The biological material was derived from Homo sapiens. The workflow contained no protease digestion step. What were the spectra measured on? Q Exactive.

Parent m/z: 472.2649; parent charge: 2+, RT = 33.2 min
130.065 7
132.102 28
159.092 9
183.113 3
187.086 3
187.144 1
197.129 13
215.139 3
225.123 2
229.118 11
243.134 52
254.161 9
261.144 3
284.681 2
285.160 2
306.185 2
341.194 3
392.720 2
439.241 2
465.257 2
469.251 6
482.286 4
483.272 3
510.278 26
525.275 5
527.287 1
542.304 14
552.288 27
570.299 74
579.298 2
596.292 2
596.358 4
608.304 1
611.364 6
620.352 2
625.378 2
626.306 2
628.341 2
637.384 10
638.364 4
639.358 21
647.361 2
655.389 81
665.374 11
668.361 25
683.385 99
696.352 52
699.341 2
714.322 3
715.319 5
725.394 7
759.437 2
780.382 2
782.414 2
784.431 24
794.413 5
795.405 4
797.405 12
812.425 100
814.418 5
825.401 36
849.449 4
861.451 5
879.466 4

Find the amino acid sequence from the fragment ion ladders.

Precursor: m/z 472.2649; charge: 2+; neutral mass: 942.515 Da.

y ions, from the C-terminus, starting at water plus a proton (19.018):
y1 132.102: +113.084 = L/I
y2 261.144: +129.042 = E
y(n) 759.437: +498.293 = an open gap
From the last y ion up to MH+: 184.09 = a gap that could be P + S

From a start of one proton (1.007), the b ions read from the N-terminal end:
b(n) 341.194: +340.187 = an open gap
b(n) 469.251: +128.057 = Q
b(n) 570.299: +101.048 = T
b(n) 683.385: +113.086 = L/I
b(n) 812.425: +129.040 = E
MH+ - H2O - last b ion: 113.09 = L/I

b 341.194 plus y 759.437 differs from the neutral mass plus two protons by 156.10 = R

Sequence with mass gaps: {184.09}RQTLEL. Any L could be I.

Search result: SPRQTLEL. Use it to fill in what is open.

Gap 184.09 -> SP (184.085)
Whole peptide: calculated 942.513 Da, measured 942.515.

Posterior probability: 0.99
Ion assignments: 812.425 [b7]; 683.385 [b6]; 655.389 [a6]; 570.299 [b5]; 243.134 [y2-18]; 132.102 [y1]; 552.288 [b5-18]; 784.431 [a7]; 542.304 [a5]; 197.129 [int. TL-18]; 665.374 [b6-18]; 254.161 [int. PR]; 725.394 [int. PRQTLE]; 469.251 [b4]; 794.413 [b7-18]; 795.405 [b7-17]; 341.194 [b3]; 261.144 [y2]; 215.139 [int. TL]; 759.437 [y6]; 187.144 [int. TL-28]